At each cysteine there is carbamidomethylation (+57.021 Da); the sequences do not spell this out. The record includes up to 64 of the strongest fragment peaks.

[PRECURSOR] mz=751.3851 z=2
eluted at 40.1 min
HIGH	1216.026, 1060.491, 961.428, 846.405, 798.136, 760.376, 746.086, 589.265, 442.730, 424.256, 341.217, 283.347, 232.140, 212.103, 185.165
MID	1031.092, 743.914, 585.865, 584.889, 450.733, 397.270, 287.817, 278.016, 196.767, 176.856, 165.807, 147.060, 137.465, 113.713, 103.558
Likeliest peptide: VIQTVDSAVQGGDGR, probability 90%
Modified residues: none
Calculated monoisotopic mass: 1500.7532 Da
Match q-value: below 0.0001
Taxon: Dicentrarchus labrax
Precursor neutral mass: 1500.756 Da
Ions assigned: 185.165: a2, 232.140: y2, 341.217: b3, 424.256: b4-18, 589.265: y6, 846.405: y9, 961.428: y10, 1060.491: y11

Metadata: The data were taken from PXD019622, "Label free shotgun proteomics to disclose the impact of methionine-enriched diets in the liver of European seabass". The sample material stems from Dicentrarchus labrax. Sample conditions: material: liver; time: 85 days of feeding. Proteolysis was carried out with trypsin. The mass spectrometer was Q Exactive.